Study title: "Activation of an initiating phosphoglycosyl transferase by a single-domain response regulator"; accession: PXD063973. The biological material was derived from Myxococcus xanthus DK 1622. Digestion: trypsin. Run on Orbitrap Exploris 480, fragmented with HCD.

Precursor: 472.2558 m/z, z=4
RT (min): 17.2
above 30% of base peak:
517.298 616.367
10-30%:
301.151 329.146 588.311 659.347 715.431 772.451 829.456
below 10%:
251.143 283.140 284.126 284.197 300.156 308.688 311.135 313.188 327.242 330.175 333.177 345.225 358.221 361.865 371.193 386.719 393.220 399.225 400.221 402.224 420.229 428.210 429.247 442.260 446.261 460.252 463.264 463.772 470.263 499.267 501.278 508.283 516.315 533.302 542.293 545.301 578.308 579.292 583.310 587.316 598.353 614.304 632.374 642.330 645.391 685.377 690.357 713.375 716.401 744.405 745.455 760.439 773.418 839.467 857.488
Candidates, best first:
1. RWVDGVSAGTPDTGALRK, 90%
Mods: none
Formula: C81H132N26O26
Theoretical neutral mass: 1884.9806 Da
Error: +7.1 ppm
Bonds covered: 6 of 17
Taxon: Myxococcus xanthus
Order not fixed by the main ion series: R1-V3, D4-G5, S7-A8, G9-T10, D12-K18
Ions assigned: 614.304: b5; 429.247: y8++; 857.488: y8; 578.308: y12-H2O++; 839.467: y8-H2O; 587.316: y12++; 713.375: b6; 685.377: a6; 442.260: b3; 760.439: y7; 508.283: y10++
Looks chimeric with: DGGVVALDAK [z=2] - 329.146: b4; 333.177: y3; 446.261: y4; 517.298: y5; 616.367: y6